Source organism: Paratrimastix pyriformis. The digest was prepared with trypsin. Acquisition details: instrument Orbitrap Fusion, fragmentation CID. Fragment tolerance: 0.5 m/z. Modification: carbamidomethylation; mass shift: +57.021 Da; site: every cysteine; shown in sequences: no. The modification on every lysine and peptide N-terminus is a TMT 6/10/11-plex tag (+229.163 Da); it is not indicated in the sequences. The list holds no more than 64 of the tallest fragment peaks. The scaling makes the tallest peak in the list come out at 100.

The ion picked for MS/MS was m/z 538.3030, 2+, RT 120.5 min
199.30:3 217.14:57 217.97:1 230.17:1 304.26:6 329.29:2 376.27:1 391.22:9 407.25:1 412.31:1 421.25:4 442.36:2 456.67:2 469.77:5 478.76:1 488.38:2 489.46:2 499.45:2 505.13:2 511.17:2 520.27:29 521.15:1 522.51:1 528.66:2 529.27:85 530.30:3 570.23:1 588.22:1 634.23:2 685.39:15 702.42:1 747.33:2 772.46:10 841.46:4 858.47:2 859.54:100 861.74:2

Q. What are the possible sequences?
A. VLGWSSPT - 0.99

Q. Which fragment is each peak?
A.
mz,ion
217.14,y2
304.26,y3
329.29,b1
391.22,y4
529.27,prec-18(2+)
685.39,b4
772.46,b5
841.46,b6-18
859.54,b6

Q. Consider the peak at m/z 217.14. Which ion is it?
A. The ion at m/z 217.14 is y2, corresponding to the last 2 residues (PT), charge 1+.